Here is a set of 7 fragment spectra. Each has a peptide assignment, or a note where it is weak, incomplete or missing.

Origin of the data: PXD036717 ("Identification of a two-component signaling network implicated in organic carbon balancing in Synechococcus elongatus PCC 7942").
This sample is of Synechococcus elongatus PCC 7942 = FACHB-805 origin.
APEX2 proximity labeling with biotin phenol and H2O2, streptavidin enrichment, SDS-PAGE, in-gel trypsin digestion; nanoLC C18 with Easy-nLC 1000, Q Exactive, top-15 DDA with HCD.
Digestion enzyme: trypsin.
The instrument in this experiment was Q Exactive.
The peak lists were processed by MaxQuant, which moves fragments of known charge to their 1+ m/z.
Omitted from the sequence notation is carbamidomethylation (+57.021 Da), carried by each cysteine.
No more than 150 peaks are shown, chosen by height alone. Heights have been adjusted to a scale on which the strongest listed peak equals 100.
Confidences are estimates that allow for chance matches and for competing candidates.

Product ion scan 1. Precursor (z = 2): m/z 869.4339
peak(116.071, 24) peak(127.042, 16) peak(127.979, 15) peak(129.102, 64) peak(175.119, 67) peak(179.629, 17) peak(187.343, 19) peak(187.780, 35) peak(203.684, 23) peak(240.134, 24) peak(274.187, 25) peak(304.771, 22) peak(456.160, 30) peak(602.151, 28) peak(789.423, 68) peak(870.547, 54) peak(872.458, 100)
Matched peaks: y9 at 872.458; y1 at 175.119; y2 at 274.187; b2-H2O at 240.134
Peptide call: KECYATIGAVGNAEVR
How sure: 0.60

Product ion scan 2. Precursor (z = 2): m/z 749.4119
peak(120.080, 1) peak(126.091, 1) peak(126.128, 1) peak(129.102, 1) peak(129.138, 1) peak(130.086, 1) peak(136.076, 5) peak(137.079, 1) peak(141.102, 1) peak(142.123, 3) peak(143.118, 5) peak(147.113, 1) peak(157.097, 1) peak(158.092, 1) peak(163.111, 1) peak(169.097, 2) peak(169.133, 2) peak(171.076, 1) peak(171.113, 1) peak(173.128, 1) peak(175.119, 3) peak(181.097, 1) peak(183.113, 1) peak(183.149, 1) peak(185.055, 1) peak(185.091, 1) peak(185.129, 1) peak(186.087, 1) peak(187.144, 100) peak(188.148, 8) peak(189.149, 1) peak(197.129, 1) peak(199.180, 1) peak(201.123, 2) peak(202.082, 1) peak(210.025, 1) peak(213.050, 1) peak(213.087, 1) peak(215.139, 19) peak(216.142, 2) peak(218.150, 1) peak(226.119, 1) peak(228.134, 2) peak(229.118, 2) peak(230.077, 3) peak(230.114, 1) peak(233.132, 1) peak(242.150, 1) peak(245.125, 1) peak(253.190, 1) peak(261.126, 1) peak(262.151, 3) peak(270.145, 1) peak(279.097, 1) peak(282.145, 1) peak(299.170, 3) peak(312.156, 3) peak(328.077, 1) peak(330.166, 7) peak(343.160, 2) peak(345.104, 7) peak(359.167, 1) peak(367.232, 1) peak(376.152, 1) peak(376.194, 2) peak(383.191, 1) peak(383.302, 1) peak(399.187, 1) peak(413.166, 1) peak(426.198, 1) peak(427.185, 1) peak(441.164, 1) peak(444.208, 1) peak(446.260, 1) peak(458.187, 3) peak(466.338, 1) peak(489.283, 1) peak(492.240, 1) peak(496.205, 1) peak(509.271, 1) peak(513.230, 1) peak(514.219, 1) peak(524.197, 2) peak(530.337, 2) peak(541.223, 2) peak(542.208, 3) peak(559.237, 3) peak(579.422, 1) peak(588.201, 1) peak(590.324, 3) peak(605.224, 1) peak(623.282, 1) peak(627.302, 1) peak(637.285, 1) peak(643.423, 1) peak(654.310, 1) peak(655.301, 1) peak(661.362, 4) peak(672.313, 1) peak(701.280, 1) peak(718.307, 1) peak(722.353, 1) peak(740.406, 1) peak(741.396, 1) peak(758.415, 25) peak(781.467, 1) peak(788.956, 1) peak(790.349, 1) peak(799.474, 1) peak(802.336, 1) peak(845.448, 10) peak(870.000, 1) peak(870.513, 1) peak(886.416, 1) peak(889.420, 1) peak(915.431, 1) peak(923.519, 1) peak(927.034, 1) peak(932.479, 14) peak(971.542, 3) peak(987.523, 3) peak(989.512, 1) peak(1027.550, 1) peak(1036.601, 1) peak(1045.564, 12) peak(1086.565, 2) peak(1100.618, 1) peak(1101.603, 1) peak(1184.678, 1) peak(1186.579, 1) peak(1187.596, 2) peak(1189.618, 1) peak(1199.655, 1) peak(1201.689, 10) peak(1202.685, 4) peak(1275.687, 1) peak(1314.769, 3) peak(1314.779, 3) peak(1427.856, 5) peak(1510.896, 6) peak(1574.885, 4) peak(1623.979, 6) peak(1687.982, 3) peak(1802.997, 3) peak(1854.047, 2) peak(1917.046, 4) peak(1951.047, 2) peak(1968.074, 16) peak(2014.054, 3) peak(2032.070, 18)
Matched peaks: y9 at 971.542; b3 at 299.170; y2-NH3 at 201.123; y10 at 1086.565; b2 at 186.087; y1 at 147.113; y2 at 218.150; a2 at 158.092; b3-NH3 at 282.145; y1-H2O at 129.102; b5-H2O at 509.271; y11 at 1199.655; y1-NH3 at 130.086; y4 at 446.260; p-H2O 2+ at 740.406
Peptide call: QGLIDPDTIVIDAK
How sure: 0.90

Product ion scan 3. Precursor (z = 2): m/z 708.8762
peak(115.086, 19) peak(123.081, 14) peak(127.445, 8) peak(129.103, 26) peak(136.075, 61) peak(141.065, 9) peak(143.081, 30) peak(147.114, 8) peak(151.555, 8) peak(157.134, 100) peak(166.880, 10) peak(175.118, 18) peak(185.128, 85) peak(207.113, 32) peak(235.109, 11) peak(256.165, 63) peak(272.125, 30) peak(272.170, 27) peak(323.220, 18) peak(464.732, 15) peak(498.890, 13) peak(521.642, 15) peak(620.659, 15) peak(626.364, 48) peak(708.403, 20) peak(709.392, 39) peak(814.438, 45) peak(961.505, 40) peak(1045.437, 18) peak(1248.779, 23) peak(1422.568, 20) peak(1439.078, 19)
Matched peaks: a2 at 157.134; b2 at 185.128; b3 at 256.165; y5 at 626.364; y7 at 814.438; y8 at 961.505; internal FS-CO at 207.113; internal AAE at 272.125; internal AA at 143.081; y2 at 272.170; internal AA-CO at 115.086; y1 at 175.118; internal FS at 235.109
Peptide call: AIAAEFSTPEKPR
How sure: 0.99

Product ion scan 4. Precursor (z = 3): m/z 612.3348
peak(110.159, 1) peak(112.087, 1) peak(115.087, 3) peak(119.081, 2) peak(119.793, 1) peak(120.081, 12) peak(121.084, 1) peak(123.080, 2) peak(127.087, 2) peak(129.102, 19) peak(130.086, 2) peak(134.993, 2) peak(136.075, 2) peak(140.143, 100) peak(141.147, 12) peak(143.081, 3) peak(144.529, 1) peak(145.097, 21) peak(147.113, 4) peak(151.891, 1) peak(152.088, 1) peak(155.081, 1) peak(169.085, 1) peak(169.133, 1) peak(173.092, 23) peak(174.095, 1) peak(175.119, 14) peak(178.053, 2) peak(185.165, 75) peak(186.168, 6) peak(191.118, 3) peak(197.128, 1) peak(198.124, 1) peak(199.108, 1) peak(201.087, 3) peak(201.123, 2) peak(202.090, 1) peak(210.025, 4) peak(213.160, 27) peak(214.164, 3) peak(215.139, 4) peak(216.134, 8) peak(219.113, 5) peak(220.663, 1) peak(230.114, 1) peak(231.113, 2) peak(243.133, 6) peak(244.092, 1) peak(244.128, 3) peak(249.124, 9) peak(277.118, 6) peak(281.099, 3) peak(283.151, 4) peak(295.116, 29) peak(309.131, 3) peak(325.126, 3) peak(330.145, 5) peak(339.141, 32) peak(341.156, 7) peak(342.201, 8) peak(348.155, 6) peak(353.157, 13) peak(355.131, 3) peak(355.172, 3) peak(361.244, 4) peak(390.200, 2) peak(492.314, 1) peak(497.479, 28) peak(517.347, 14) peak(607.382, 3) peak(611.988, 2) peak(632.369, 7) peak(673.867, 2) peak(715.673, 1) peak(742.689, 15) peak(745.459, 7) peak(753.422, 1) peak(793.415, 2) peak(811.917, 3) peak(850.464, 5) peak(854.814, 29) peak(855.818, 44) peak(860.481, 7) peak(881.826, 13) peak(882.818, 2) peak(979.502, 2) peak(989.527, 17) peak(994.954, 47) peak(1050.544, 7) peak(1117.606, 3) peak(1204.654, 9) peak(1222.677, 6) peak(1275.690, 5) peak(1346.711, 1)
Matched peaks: a2 at 185.165; b2 at 213.160; y8 at 989.527; y4 at 517.347; y1 at 175.119; immonium F at 120.081; y10 at 1204.654; b3 at 342.201; y6 at 745.459; y7 at 860.481; y5 at 632.369; a2 isotope at 186.168; internal EFA at 348.155; y11 at 1275.690; internal EFA-H2O at 330.145; b2 isotope at 214.164; y14 2+ at 811.917; y9 at 1117.606; y12 2+ at 673.867; internal IEF at 390.200; internal AAS at 230.114; y12 at 1346.711; immonium R-NH3 at 112.087; immonium F isotope at 121.084
Peptide call: VIEFAASKEDLDTLKR
How sure: 0.99

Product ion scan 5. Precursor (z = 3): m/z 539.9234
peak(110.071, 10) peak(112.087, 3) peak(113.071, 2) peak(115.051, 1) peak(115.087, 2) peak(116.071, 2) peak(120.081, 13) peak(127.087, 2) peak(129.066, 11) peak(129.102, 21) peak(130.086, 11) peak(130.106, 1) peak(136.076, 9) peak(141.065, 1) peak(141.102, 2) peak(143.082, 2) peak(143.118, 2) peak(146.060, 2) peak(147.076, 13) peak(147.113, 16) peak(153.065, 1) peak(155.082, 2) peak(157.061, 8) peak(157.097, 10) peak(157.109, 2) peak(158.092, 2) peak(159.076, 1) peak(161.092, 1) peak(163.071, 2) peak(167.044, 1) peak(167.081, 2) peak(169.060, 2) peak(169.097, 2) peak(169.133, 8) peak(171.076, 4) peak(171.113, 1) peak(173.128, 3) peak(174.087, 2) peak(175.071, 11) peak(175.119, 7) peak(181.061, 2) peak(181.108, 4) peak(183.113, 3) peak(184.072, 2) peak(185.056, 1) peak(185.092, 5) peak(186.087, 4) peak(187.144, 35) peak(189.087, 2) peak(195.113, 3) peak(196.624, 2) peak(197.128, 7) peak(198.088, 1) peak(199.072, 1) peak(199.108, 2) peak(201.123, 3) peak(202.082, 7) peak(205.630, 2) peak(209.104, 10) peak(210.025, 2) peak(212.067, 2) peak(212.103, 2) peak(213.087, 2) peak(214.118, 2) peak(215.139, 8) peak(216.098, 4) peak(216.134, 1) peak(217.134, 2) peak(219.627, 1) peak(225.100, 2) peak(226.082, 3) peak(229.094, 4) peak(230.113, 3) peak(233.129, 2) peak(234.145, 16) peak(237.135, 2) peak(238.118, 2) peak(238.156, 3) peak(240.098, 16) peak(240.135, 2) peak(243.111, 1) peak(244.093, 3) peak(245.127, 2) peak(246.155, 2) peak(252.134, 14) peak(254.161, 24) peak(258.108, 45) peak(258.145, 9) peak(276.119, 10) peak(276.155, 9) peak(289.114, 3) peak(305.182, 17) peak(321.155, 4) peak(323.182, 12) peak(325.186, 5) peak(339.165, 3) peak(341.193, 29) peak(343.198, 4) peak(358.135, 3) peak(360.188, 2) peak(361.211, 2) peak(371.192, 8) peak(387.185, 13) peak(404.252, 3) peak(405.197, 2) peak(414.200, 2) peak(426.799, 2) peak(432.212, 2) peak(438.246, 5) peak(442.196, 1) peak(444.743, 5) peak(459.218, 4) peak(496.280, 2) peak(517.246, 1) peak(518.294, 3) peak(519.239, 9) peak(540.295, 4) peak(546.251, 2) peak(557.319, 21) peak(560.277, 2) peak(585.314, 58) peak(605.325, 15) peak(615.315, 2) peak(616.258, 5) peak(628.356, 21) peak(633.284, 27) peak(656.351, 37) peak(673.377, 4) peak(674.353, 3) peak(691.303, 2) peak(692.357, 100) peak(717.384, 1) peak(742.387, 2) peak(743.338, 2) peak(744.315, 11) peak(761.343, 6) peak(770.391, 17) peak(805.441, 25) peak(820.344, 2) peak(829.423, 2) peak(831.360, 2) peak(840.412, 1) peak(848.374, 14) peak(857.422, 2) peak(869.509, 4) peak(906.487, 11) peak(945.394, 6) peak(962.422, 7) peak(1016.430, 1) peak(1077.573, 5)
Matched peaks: b5 at 585.314; b6 at 656.351; b3 at 341.193; y5 at 633.284; b2 at 254.161; y1-H2O at 129.102; a6 at 628.356; a5 at 557.319; b7 at 770.391; y1 at 147.113; y7 at 848.374; y3-H2O at 387.185; immonium F at 120.081; b3-H2O at 323.182; y6-NH3 at 744.315; y1-NH3 at 130.086; y2 at 276.155; y2-H2O at 258.145; y4 at 519.239; y8 at 962.422; y6 at 761.343; y8-NH3 at 945.394; b4 at 438.246; y5-NH3 at 616.258; internal NNE at 358.135; immonium R-NH3 at 112.087; y3 at 405.197; b2-NH3 at 237.135; b8 at 857.422; y6-H2O at 743.338; y9-NH3 at 1016.430; b4 2+ at 219.627; y1-H2O isotope at 130.106
Peptide call: RPSPFANSQNNEEK
How sure: 0.99

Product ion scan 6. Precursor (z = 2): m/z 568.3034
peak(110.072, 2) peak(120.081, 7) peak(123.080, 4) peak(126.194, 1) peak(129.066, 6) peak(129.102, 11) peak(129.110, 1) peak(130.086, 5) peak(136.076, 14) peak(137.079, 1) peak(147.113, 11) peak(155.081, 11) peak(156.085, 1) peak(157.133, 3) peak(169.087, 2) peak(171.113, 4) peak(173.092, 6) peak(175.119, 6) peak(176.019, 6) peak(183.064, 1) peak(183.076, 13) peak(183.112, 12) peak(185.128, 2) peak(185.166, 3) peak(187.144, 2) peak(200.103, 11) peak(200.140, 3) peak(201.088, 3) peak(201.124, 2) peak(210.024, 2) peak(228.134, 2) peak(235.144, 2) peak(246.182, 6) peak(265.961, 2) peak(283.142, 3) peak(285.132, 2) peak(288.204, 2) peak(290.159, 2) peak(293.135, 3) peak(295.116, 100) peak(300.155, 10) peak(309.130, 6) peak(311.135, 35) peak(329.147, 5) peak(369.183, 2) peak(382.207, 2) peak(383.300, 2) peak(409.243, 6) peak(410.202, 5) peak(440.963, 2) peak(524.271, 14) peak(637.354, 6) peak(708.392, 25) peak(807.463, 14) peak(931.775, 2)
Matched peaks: b3-H2O at 311.135; y6 at 708.392; immonium Y at 136.076; y7 at 807.463; y4 at 524.271; b2-H2O at 183.076; y1 at 147.113; y1-H2O at 129.102; internal AQ at 200.103; internal AID at 300.155; y2 at 246.182; y5 at 637.354; a2 at 173.092; y3 at 409.243; b4-H2O at 410.202; y1-NH3 at 130.086; b3 at 329.147; internal VA at 171.113; b2 at 201.088; internal QV-CO at 200.140; internal AI-CO at 157.133; internal AI at 185.128; internal QV at 228.134; immonium Y isotope at 137.079
Peptide call: EAQVAIDYVK
How sure: 0.99

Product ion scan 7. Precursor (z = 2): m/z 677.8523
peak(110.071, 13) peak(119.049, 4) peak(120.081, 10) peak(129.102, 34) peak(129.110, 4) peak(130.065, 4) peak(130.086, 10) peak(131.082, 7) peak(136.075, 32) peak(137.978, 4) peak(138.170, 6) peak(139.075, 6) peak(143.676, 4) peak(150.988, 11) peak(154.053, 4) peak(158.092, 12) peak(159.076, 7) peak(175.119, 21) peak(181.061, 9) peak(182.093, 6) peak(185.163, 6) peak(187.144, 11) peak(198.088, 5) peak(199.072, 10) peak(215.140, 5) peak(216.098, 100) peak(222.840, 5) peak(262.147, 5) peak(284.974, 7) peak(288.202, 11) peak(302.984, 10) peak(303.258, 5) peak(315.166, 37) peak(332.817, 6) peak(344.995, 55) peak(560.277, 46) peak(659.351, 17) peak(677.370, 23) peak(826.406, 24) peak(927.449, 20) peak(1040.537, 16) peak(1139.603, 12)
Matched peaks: b2 at 216.098; b3 at 315.166; y7 at 826.406; y1 at 175.119; y8 at 927.449; y9 at 1040.537; y1-NH3 at 158.092; y10 at 1139.603; internal LT-CO at 187.144; immonium F at 120.081; b2-NH3 at 199.072; internal LT at 215.140; b2-H2O at 198.088
Peptide call: SQVLTTTSTNFR
How sure: 0.90